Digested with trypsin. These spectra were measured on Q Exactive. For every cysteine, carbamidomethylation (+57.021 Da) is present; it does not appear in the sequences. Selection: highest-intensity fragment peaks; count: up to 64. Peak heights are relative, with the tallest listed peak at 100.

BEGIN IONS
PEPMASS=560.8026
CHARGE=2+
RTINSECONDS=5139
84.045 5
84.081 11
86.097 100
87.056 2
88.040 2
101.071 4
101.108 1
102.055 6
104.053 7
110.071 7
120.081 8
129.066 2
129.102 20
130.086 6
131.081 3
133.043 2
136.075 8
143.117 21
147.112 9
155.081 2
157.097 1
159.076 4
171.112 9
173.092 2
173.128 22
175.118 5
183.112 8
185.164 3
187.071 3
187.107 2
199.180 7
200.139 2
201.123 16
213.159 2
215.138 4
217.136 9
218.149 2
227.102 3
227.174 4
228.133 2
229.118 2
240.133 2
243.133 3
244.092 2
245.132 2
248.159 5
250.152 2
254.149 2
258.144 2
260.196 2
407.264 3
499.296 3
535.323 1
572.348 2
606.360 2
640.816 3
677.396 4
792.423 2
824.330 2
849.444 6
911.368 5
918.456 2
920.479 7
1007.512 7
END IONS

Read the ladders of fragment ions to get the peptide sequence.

The neutral mass of the precursor (m/z 560.8026, 2+) is 1119.591 Da.

From a start of water plus a proton (19.018), the y ions read from the C-terminal end:
y1 147.112: +128.094 = K
y2 260.196: +113.084 = L/I
y3 407.264: +147.068 = F
y4 535.323: +128.059 = Q
y5 606.360: +71.037 = A
y6 677.396: +71.036 = A
y7 792.423: +115.027 = D
y8 849.444: +57.021 = G
y9 920.479: +71.035 = A
y10 1007.512: +87.033 = S
Step from the final y ion to the whole peptide (MH+): 113.09 = L/I

The peptide in the match is ISAGDAAQFLK, at 1119.592 Da by calculation. These steps cannot tell L from I.

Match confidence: firm
Assigned peaks: [(86.097, "imm L/I"), (173.128, "a2"), (129.102, "y1-H2O"), (201.123, "b2"), (84.081, "imm K-NH3"), (147.112, "y1"), (120.081, "imm F"), (183.112, "b2-H2O"), (1007.512, "y10"), (920.479, "y9"), (130.086, "y1-NH3"), (849.444, "y8"), (84.045, "imm Q-NH3"), (101.071, "imm Q"), (677.396, "y6"), (159.076, "internal SA"), (131.081, "internal SA-CO"), (407.264, "y3"), (187.071, "internal DA"), (254.149, "b3-H2O"), (244.092, "internal AGD"), (606.360, "y5"), (792.423, "y7"), (88.040, "imm D"), (260.196, "y2"), (129.066, "internal AG"), (101.108, "imm K"), (535.323, "y4")]